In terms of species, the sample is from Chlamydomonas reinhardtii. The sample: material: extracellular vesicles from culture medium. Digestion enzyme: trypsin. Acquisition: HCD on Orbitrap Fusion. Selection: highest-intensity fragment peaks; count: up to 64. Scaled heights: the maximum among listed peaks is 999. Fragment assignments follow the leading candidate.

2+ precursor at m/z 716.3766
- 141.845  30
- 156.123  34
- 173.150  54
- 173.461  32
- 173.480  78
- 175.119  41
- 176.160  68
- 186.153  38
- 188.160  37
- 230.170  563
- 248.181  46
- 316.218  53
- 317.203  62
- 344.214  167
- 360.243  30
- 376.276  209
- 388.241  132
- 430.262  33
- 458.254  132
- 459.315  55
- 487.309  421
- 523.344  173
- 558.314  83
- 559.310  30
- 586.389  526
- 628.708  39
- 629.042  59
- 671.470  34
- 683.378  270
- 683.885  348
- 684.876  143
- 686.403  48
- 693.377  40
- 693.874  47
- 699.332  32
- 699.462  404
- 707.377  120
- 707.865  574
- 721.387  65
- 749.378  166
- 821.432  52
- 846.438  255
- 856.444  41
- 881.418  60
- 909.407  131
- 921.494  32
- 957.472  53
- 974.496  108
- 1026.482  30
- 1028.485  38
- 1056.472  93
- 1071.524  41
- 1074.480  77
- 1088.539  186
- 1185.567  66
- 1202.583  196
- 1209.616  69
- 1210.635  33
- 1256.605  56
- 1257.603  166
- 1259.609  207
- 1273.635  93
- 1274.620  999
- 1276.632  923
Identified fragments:
376.276: y1
523.344: y2
683.378: y3
846.438: y4
974.496: y5
1088.539: y6
344.214: b1
458.254: b2
749.378: b4
909.407: b5
1056.472: b6
957.472: y5-NH3
316.218: a1
430.262: a2
558.314: a3
721.387: a4
881.418: a5
1028.485: a6
707.377: precursor-H2O²⁺
707.865: precursor-NH3²⁺
230.170: cleaved tag
Call: [+229.1629]-NNQYC[+57.0215]FK[+229.1629]
Confidence: firm, 99%
PTMs: a TMT 6/10/11-plex tag on the N-terminus, carbamidomethylation on C5 and a TMT 6/10/11-plex tag on K7
Bonds covered: 6 of 6
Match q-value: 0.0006
Observed mass: 1430.739 Da
Peptide ends: one end was not made by the enzyme
Order taken from the database: none